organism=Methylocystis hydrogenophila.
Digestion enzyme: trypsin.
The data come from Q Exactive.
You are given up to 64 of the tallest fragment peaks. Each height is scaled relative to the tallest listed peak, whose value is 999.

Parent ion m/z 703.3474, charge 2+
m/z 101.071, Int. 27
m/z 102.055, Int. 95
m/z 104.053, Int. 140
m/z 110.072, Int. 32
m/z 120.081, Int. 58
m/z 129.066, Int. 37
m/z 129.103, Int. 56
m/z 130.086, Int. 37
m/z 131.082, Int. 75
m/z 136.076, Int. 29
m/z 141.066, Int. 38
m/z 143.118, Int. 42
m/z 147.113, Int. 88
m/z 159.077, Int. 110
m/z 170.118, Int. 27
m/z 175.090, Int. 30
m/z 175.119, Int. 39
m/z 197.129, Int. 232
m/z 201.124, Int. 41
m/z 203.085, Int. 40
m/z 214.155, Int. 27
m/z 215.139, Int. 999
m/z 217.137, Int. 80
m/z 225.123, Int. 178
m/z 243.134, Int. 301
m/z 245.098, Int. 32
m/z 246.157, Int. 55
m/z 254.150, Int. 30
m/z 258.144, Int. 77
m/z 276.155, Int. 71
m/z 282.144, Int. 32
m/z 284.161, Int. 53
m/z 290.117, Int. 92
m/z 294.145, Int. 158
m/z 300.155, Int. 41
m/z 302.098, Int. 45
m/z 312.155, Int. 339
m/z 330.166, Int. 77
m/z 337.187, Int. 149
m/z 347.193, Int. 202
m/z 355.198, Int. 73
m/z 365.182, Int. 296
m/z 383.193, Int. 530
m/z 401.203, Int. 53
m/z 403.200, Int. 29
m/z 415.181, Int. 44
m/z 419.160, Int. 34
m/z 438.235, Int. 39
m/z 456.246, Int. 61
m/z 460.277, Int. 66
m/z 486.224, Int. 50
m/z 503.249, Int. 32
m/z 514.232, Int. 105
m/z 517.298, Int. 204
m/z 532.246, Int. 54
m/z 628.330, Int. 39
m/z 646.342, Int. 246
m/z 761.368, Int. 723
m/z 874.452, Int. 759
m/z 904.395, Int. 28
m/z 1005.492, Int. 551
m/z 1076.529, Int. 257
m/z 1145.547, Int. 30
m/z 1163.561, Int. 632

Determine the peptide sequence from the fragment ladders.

The neutral mass is 1404.680 Da for the 2+ precursor at m/z 703.3474.

Stepping through the y ions from the C-terminus, beginning from water plus a proton (19.018):
y1 147.113: +128.095 = K
y2 276.155: +129.042 = E
y3 347.193: +71.038 = A
y4 460.277: +113.084 = L/I
y5 517.298: +57.021 = G
y6 646.342: +129.044 = E
y7 761.368: +115.026 = D
y8 874.452: +113.084 = L/I
y9 1005.492: +131.040 = M
y10 1076.529: +71.037 = A
y11 1163.561: +87.032 = S
Mass difference, last y ion to MH+: 242.13 = a gap, perhaps E + L/I, or K + N

b series, N-terminal residue first, counted from a proton (1.007):
b2 243.134: +242.127 = a gap, perhaps E + L/I, or K + N
b3 330.166: +87.032 = S
b4 401.203: +71.037 = A
b5 532.246: +131.043 = M

Putting the steps together: <242.127>SAMLDEGLAEK. This is not a full sequence. Leu and Ile weigh the same, so both are written L.

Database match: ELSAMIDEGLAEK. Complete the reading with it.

- EL: calculated 242.127, observed 242.127
The whole peptide comes to 1404.681 Da, against 1404.680 measured.

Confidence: 0.99
Assigned peaks:
* 215.139 = a2
* 874.452 = y8
* 761.368 = y7
* 1163.561 = y11
* 1005.492 = y9
* 383.193 = b4-H2O
* 312.155 = b3-H2O
* 243.134 = b2
* 1076.529 = y10
* 646.342 = y6
* 517.298 = y5
* 347.193 = y3
* 225.123 = b2-H2O
* 104.053 = imm(M)
* 159.077 = int. SA
* 514.232 = b5-H2O
* 102.055 = a1
* 290.117 = int. SAM
* 147.113 = y1
* 330.166 = b3
* 258.144 = y2-H2O
* 131.082 = int. SA-CO
* 276.155 = y2
* 460.277 = y4
* 129.103 = y1-H2O
* 532.246 = b5
* 401.203 = b4
* 302.098 = int. DEG
* 415.181 = int. IDEG
* 300.155 = int. EGL
* 201.124 = int. LS
* 203.085 = int. AM
* 628.330 = y6-H2O
* 141.066 = int. SA-H2O
* 130.086 = y1-NH3
* 282.144 = int. EGL-H2O
* 503.249 = y9²⁺
* 1145.547 = y11-H2O
* 175.090 = int. AM-CO
* 403.200 = int. LSAM